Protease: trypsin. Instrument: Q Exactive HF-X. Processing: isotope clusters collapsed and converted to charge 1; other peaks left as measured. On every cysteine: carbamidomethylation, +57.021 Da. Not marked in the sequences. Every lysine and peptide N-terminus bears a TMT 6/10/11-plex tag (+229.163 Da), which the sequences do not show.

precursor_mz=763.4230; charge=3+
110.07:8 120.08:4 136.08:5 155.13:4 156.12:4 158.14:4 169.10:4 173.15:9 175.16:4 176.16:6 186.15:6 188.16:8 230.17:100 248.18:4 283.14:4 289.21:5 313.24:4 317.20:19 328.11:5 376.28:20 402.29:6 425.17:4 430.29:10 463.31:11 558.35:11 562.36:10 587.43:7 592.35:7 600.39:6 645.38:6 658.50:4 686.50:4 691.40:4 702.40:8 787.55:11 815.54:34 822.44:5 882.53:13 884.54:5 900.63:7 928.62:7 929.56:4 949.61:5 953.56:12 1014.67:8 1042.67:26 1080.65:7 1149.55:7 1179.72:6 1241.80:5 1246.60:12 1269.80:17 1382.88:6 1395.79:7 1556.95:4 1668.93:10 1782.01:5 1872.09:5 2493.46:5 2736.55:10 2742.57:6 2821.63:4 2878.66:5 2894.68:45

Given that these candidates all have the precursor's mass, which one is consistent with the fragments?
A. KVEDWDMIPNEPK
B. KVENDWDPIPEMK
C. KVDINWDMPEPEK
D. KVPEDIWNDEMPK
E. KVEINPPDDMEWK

E.

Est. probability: 0.99
Matched peaks:
- tag ion, 230.17
- PDD internal, 328.11
- y1+, 376.28
- PPDD internal, 425.17
- y2+, 562.36
- b1+, 587.43
- a2+, 658.50
- b2+, 686.50
- y3+, 691.40
- a3+, 787.55
- b3+, 815.54
- y4+, 822.44
- a4+, 900.63
- b4+, 928.62
- a5+, 1014.67
- b5+, 1042.67
- y7+, 1149.55
- y8+, 1246.60